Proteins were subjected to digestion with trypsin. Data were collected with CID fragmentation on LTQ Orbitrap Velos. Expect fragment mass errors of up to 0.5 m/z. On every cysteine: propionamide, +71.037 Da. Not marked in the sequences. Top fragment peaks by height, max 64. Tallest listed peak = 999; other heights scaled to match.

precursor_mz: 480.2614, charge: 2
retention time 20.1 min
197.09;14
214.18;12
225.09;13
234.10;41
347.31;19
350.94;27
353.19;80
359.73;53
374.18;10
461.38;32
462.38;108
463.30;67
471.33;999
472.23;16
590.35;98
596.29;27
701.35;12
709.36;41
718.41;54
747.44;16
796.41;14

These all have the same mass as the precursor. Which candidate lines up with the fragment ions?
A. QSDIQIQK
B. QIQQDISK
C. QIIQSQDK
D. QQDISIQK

Answer B: QIQQDISK. Matched b and y fragment ions: 0 for A, 6 for B, 2 for C and 0 for D.

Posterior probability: 99%
Assignments:
* 234.10 = y2+
* 347.31 = y3+
* 350.94 = y6-H2O++
* 353.19 = b3-NH3+
* 359.73 = y6++
* 462.38 = y4+
* 471.33 = precursor-H2O++
* 590.35 = y5+
* 596.29 = b5-NH3+
* 709.36 = b6-NH3+
* 718.41 = y6+